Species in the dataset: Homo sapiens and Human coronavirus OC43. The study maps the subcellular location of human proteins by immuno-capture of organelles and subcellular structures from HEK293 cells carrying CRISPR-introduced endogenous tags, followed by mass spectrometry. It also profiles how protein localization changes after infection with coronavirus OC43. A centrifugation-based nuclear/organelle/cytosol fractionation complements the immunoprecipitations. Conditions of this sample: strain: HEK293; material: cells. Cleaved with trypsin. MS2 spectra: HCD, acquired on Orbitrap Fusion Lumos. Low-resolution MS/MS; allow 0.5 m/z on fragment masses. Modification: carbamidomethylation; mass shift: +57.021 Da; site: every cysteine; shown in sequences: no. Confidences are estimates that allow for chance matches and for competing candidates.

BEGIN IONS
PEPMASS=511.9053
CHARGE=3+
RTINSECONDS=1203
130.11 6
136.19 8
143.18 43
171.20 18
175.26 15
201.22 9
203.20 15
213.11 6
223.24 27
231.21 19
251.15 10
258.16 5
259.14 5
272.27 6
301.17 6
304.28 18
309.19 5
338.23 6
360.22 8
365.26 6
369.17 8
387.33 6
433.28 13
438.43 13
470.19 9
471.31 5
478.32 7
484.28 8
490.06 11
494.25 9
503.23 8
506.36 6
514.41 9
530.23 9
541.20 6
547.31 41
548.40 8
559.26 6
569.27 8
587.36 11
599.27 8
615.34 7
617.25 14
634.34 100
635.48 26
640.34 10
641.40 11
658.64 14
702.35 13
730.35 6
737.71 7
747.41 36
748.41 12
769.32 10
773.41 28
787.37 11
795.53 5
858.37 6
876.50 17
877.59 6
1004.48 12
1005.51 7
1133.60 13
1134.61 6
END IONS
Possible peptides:
- AVTEQ(deam)GAELSNEER (95%)
Modified residues: deamidation on Q5; Mass error: -0.9 ppm; Share of listed intensity explained: 60%; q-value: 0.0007; Source protein: 14-3-3 protein theta (YWHAQ, P27348); Observed mass: 1532.694 Da
What each peak is:
634.34  y5
143.18  a2
547.31  y4
747.41  y6
635.48  y5 M+1
171.20  b2
304.28  y2
876.50  y7
175.26  y1
617.25  y5-NH3
433.28  y3
1133.60  y10
748.41  y6 M+1
1004.48  y9
587.36  b6
641.40  b7-NH3
787.37  b8
640.34  b7-H2O
530.23  b5
201.22  b4^2
548.40  y4 M+1
503.23  y9^2
569.27  b6-H2O
1005.51  y9 M+1
730.35  y6-NH3
1134.61  y10 M+1
877.59  y7 M+1
272.27  b3